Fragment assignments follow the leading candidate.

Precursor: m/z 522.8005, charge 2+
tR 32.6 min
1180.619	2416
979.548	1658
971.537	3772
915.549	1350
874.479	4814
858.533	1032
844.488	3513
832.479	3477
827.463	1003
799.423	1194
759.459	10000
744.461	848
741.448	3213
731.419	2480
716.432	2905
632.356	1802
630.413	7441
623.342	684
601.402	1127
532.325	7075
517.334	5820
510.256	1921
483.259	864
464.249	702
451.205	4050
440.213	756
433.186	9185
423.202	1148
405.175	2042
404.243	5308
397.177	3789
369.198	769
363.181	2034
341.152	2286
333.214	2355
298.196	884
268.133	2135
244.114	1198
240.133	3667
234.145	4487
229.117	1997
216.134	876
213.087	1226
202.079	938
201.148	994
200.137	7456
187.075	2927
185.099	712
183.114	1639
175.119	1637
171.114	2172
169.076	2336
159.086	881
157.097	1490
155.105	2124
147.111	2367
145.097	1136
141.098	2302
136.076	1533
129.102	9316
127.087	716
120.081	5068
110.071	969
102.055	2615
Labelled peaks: 147.111 [y1]; 234.145 [y2]; 333.214 [y3]; 404.243 [y4]; 517.334 [y5]; 630.413 [y6]; 759.459 [y7]; 858.533 [y8]; 915.549 [y9]; 129.102 [y1-H2O]; 216.134 [y2-H2O]; 741.448 [y7-H2O]; 268.133 [b3-H2O]; 397.177 [b4-H2O]; 510.256 [b5-H2O]; 623.342 [b6-H2O]; 102.055 [a1]
Peptide: EGVELLAVSK
Confidence: confident
Elemental formula: C46H81N11O16
Mass error: +0.2 ppm
Matched intensity: 37%
Bonds covered: 9 of 9
Observed mass: 1043.586 Da
Residues the ladder does not order: none
Probable co-eluting peptide: NIGVSNFTVEDLKK/3 at m/z 521.95, with 632.356 [y5]; 832.479 [y7]; 979.548 [y8]; 1180.619 [y10]

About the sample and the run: Proteolytic enzyme: trypsin.